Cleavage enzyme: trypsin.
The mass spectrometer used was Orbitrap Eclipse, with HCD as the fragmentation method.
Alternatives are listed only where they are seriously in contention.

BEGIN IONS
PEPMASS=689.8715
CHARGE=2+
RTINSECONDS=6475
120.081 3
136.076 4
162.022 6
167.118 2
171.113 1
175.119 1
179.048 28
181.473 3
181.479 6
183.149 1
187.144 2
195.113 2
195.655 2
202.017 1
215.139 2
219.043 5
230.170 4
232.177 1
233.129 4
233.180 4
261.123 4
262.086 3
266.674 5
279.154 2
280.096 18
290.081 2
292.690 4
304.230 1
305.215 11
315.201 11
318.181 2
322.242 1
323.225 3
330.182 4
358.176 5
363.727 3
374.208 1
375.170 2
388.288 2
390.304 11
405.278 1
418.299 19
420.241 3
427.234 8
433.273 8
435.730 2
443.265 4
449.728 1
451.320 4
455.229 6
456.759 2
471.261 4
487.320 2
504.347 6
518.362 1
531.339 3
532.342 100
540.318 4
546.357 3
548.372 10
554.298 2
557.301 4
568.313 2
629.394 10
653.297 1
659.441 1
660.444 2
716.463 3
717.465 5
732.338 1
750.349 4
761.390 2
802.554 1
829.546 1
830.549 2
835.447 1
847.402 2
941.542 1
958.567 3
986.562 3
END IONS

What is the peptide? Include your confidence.
[TMTpro]-INPPPYLTC[Carbamidomethyl] (high)

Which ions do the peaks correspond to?
136.076 Imm-Y
167.118 PP-CO internal
179.048 y1
187.144 LT-CO internal
195.113 PP internal
215.139 LT internal
233.129 PY-CO internal
261.123 PY internal
262.086 y2-H2O
280.096 y2
305.215 cleaved tag
358.176 PPY internal
374.208 PYL internal
375.170 y3-H2O
390.304 a1
418.299 b1
455.229 PPPY internal
471.261 PPYL internal
504.347 a2
532.342 b2
568.313 PPPYL internal
629.394 b3
653.297 y5
732.338 y6-H2O
750.349 y6
847.402 y7
958.567 a6
986.562 b6

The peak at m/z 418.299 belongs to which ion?
The signal at m/z 418.299 corresponds to b1, namely the first residue (I), charge 1+.

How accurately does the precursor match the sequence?
The calculated m/z equals 689.8716; accordingly, the error equals -0.2 ppm.

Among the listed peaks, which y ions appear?
y1, y2, y5, y6 and y7.

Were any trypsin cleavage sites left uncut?
No missed cleavages.